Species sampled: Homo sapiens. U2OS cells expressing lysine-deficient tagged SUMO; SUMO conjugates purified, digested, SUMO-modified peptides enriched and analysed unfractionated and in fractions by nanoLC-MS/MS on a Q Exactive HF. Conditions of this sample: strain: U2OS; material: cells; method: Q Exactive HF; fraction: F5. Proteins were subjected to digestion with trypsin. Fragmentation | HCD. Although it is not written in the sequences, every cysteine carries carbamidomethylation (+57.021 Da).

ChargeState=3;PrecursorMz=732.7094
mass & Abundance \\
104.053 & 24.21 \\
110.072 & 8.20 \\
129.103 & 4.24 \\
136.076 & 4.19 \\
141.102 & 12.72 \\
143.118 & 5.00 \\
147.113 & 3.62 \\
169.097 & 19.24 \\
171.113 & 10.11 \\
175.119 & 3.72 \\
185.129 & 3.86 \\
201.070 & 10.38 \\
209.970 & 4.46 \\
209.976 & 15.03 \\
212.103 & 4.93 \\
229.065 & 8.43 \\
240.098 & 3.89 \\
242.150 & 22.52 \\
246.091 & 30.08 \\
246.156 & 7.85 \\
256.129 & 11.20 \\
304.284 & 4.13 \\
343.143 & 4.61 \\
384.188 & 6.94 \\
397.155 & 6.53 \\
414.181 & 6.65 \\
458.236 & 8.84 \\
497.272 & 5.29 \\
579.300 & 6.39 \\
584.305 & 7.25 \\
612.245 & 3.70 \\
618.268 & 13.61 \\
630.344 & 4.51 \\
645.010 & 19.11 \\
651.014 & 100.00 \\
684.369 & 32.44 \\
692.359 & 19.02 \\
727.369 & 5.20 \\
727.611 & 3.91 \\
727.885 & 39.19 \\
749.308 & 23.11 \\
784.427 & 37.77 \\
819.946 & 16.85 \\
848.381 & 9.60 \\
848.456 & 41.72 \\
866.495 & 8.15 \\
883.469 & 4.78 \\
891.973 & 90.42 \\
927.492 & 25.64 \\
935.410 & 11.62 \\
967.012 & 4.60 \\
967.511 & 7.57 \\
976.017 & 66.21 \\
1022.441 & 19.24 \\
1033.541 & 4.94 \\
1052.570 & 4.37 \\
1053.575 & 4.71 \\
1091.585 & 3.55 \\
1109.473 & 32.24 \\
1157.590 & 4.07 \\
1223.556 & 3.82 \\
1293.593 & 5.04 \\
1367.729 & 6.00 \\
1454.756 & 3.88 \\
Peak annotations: 147.11 = y1 +K, 692.36 = y7, 1157.59 = y11, 579.30 = y11 2+, 1367.73 = y13 +PL, 684.37 = y13 2+, 1454.76 = y14 +S, 727.89 = y14 2+, 784.43 = y15 2+ +L, 819.95 = y16 2+ +A, 848.46 = y17 2+ +G, 891.97 = y18 2+ +S, 927.49 = y19 2+ +A, 976.02 = y20 2+ +P, 651.01 = y20 3+, 246.09 = b2 +MN, 343.14 = b3 +P, 414.18 = b4 +A, 129.10 = y1-H2O, 967.01 = y20-H2O 2+, 967.51 = y20-NH3 2+, 229.07 = b2-NH3, 397.16 = b4-NH3, 612.25 = b7-NH3, 141.10 = PA-CO internal, 169.10 = PA internal, 185.13 = AL internal, 212.10 = NP internal, 242.15 = GAL internal, 256.13 = PAS internal, 384.19 = PASGA internal, 497.27 = PASGAL internal, 104.05 = M immonium
Peptide call: MNPASGALSPLPRPN[Deamidated]GTANTTK
Estimated confidence: 99%
Also possible: none found
Modifications: deamidation on N15
Calculated monoisotopic mass: 2195.1005 Da
Share of listed intensity explained: 71%
Cleavages seen: 11 of 21
Source protein: AMMECR1-like protein (AMMECR1L, Q6DCA0)
Position in protein: 79-100
Precursor neutral mass: 2195.106 Da